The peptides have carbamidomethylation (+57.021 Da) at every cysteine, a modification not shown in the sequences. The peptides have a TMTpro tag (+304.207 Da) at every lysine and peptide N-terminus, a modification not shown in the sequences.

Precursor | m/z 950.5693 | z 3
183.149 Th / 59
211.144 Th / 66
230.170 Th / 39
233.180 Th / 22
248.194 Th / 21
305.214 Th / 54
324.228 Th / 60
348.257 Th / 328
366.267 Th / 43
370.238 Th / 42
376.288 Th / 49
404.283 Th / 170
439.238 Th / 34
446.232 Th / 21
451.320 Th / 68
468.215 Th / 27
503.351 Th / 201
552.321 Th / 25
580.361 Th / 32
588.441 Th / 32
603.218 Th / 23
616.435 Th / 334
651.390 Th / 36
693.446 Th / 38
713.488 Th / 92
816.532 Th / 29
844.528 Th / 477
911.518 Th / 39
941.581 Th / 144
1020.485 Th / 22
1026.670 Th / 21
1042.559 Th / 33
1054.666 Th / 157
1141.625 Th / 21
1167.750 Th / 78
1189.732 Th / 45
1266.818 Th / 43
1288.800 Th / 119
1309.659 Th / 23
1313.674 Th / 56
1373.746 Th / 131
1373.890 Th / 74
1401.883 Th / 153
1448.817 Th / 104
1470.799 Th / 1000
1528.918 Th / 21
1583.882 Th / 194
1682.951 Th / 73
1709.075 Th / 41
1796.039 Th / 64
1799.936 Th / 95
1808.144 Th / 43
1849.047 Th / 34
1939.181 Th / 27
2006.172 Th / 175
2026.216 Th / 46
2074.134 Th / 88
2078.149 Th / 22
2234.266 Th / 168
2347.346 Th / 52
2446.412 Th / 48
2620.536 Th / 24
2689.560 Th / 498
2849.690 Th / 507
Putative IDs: none found
Observed mass: 2848.686 Da

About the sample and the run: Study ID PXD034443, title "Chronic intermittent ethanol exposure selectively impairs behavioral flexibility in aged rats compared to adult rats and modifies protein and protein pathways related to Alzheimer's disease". Organism: Rattus norvegicus. Experimental condition: material: hippocampus; time: aged (70 weeks old at start); tmt mix: ethanol gavage and water gavage rats; fraction: 5. Proteolysis was carried out with trypsin. The spectra were recorded on Q Exactive HF.